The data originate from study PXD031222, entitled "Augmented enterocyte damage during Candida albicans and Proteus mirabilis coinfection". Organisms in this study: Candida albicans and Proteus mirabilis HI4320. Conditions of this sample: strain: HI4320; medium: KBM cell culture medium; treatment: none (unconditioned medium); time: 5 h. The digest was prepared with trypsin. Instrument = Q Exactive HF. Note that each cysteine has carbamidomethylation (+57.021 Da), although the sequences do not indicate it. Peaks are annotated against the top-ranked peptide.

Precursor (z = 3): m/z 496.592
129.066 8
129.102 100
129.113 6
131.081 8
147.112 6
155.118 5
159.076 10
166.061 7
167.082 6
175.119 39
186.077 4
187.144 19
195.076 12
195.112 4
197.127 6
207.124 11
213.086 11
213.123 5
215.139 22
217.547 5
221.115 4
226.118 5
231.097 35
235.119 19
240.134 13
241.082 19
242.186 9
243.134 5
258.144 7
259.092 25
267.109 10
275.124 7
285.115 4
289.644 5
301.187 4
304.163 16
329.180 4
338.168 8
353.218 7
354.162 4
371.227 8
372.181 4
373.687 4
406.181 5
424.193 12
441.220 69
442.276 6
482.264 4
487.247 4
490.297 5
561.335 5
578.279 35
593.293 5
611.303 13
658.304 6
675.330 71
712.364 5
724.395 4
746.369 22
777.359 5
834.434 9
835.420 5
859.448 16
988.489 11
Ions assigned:
y5 675.330
y3 441.220
y1 175.119
y4 578.279
a2 231.097
b2 259.092
internal EI-CO 215.139
y6 746.369
internal PH 235.119
b2-H2O 241.082
y7 859.448
y2 304.163
internal KE-H2O 240.134
b5-H2O 611.303
y3-NH3 424.193
y8 988.489
internal PH-CO 207.124
internal HE 267.109
internal IK 242.186
internal EIK 371.227
y5++ 338.168
internal EIK-H2O 353.218
internal HH 275.124
internal KE 258.144
y5-NH3 658.304
immonium R 129.113
internal EI 243.134
y4++ 289.644
y3++ 221.115
b3 372.181
b3-H2O 354.162
b6-H2O 724.395
b4-H2O 482.264
y6++ 373.687
Candidates:
  EEIKELAPHHER (very high, 99%)
Modified residues: none
Elemental formula: C64H102N20O21
Calculated mass: 1486.7528 Da
Matched intensity: 66%
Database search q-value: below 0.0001
Precursor neutral mass: 1486.754 Da